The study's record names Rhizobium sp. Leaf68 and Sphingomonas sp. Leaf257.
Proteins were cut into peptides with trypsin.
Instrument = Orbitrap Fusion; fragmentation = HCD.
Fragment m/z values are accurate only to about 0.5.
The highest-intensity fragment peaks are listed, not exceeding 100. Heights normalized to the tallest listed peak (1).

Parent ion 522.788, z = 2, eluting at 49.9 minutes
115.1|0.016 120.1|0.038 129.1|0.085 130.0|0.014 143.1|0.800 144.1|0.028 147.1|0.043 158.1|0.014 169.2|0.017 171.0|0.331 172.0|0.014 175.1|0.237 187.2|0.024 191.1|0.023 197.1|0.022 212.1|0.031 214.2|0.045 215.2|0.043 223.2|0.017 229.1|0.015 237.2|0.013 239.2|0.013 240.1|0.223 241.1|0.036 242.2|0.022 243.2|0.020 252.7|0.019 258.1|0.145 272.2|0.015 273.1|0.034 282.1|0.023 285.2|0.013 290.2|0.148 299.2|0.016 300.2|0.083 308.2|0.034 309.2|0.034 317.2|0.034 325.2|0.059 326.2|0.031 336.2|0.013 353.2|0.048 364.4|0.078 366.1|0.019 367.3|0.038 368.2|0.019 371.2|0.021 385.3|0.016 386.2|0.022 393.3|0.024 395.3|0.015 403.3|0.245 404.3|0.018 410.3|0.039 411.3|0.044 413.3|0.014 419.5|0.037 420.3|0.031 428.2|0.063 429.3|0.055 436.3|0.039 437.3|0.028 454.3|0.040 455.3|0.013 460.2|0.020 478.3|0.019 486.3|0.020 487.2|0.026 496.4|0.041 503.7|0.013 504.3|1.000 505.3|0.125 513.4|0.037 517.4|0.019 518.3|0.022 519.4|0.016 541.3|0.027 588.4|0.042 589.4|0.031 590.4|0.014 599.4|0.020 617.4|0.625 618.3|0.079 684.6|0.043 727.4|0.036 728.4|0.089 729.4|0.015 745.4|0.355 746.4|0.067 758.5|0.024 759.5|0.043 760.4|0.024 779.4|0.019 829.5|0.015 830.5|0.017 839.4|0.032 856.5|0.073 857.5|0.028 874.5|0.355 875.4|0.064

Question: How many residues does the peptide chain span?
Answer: Number of residues: 9.

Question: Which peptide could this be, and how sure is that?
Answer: GIEQITLDR (confident, 99%)

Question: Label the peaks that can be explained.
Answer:
* 175.1 = y1+ +R
* 290.2 = y2+ +D
* 403.3 = y3+ +L
* 504.3 = y4+ +T
* 617.4 = y5+ +I
* 745.4 = y6+ +Q
* 874.5 = y7+ +E
* 171.0 = b2+ +GI
* 300.2 = b3+ +E
* 428.2 = b4+ +Q
* 541.3 = b5+ +I
* 486.3 = y4-H2O+
* 487.2 = y4-NH3+
* 728.4 = y6-NH3+
* 856.5 = y7-H2O+
* 282.1 = b3-H2O+
* 410.3 = b4-H2O+
* 143.1 = a2+
* 513.4 = a5+
* 404.3 = y3+ isotope
* 505.3 = y4+ isotope
* 618.3 = y5+ isotope
* 729.4 = y6-NH3+ isotope
* 746.4 = y6+ isotope
* 875.4 = y7+ isotope

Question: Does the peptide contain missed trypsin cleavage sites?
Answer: No.

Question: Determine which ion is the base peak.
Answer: You are looking at y4+ at m/z 504.3, which corresponds to the last 4 residues (TLDR), charge 1+.

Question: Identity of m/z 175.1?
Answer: The signal at m/z 175.1 corresponds to y1+, namely the last residue (R), charge 1+.

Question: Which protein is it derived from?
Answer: Argininosuccinate synthase (argG, A0A7Y7UQN2, Sphingomonas sanguinis), residues 293 to 301 (other genes whose proteins hold it: 1).